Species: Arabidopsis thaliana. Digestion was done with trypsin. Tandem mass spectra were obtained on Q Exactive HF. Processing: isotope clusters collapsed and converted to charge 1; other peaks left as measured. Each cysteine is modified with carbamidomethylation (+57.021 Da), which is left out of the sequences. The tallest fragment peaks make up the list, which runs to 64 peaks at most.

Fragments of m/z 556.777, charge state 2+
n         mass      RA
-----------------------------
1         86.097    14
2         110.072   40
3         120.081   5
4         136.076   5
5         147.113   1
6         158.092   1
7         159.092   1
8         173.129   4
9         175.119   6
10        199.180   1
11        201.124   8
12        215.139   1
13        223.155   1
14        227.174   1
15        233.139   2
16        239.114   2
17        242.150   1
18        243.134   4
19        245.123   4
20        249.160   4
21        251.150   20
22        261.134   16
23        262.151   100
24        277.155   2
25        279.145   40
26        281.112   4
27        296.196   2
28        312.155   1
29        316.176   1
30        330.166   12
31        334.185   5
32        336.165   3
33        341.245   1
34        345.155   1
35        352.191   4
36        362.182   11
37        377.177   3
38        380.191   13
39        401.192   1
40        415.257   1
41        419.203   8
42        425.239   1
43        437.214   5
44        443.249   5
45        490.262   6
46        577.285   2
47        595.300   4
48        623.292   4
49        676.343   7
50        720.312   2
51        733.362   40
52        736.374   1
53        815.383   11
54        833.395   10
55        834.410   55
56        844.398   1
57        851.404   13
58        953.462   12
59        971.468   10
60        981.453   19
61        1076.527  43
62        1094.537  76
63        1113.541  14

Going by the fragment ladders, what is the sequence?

The precursor appears at m/z 556.777 with charge 2+; its neutral mass is 1111.539 Da.

The y series is read from the C-terminus and starts from water plus a proton (19.018):
y1 175.119: +156.101 = R
y2 262.151: +87.032 = S
y3 377.177: +115.026 = D
y4 490.262: +113.085 = L/I
y5 676.343: +186.081 = W
y6 733.362: +57.019 = G
y7 834.410: +101.048 = T
y8 971.468: +137.058 = H
MH+ minus the last y ion: 141.08 = L/I with the terminal +27.99

From a start of one proton (1.007), the b ions read from the N-terminal end:
b? 279.145: +278.138 = residues not identified by this step
b? 380.191: +101.046 = T
b? 437.214: +57.023 = G
b? 623.292: +186.078 = W
b? 736.374: +113.082 = L/I
b? 851.404: +115.030 = D
Mass difference, last b ion to MH+ minus H2O: 243.13 = a gap consistent with D + K, or R + S

The peptide (fo)-IHTGWLDSR is the match, with a theoretical mass of 1111.541 Da. These steps cannot tell L from I.

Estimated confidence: highly likely, 90%
Fragment matches: Imm-L/I 86.10; Imm-H 110.07; y1-NH3 158.09; Imm-W 159.09; y1 175.12; internal HT 239.11; y2-NH3 245.12; a2 251.15; b2-H2O 261.13; y2 262.15; b2 279.15; internal TGW 345.16; b3-H2O 362.18; y3 377.18; b3 380.19; b4-H2O 419.20; b4 437.21; y4 490.26; a5 595.30; b5 623.29; y5 676.34; y6 733.36; b6 736.37; b7-H2O 833.40; y7 834.41; b7 851.40; y8-H2O 953.46; y8 971.47